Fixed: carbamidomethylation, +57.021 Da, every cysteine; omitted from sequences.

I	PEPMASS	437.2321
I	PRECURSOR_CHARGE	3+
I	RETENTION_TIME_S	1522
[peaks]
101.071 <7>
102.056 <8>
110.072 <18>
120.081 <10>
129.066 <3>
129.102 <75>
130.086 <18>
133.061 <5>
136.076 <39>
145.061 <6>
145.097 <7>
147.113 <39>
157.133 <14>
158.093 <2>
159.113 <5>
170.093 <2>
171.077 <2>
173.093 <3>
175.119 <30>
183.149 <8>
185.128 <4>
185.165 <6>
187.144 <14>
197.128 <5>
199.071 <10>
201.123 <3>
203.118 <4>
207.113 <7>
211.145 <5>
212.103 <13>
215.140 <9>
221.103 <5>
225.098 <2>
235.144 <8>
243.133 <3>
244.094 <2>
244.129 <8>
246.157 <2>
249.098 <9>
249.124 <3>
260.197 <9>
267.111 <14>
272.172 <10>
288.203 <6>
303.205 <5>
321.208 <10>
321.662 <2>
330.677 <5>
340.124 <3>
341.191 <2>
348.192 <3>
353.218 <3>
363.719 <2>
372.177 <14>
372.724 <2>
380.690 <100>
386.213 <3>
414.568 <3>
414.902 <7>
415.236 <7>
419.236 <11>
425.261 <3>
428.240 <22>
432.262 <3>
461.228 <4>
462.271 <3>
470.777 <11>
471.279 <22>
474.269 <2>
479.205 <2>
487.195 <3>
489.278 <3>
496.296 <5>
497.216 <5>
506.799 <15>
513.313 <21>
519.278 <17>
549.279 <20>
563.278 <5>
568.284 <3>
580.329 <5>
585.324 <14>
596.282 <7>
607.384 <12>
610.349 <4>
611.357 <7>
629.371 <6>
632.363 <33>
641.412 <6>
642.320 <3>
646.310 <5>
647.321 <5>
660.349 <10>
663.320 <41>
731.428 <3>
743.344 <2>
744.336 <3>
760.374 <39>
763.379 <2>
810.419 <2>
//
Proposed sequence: (ac)-SKIEEANAHIR (moderate)
Assignments: 175.119 = y(1) | 110.072 = imm H | 102.056 = a(1) | 288.203 = y(2) | 496.296 = y(4) | 461.228 = y(8)-H2O^2 | 610.349 = y(5) | 353.218 = b(3)-H2O | 425.261 = y(3) | 568.284 = b(10)^2 | 341.191 = y(6)^2 | 158.093 = y(1)-NH3 | 810.419 = y(7)

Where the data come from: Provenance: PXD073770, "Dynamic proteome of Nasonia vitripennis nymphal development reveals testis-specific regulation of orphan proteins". Biological source: Nasonia vitripennis. Protein cleavage by trypsin. The instrument used was Q Exactive HF.